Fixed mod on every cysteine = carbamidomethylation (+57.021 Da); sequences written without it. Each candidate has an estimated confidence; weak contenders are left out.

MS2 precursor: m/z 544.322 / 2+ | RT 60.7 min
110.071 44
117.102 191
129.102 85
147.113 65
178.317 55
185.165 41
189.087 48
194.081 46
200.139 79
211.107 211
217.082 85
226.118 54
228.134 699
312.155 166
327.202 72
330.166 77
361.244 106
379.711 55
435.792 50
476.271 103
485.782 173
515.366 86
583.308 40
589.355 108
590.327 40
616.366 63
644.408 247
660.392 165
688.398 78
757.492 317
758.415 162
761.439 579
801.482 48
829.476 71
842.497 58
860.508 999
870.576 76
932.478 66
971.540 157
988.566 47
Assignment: VQVTALDTLK
Match probability: 75%
Runners-up: VQVTAIDTLK, 25%
Observed mass: 1086.629 Da
Annotation under the best match: [(129.102, "y1-H2O"), (147.113, "y1"), (189.087, "internal-DT-CO"), (200.139, "a2"), (211.107, "b2-NH3"), (217.082, "internal-DT"), (228.134, "b2"), (312.155, "internal-LDT-H2O"), (327.202, "b3"), (330.166, "internal-LDT"), (361.244, "y3"), (476.271, "y4"), (485.782, "y9-H2O++"), (589.355, "y5"), (660.392, "y6"), (761.439, "y7"), (842.497, "y8-H2O"), (860.508, "y8"), (971.540, "y9-NH3"), (988.566, "y9")]

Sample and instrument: Recorded for this sample: organism: Homo sapiens; method: Orbitrap Fusion Lumos, trypsin digest, EThcD. Protease: trypsin. Which fragmentation method? HCD.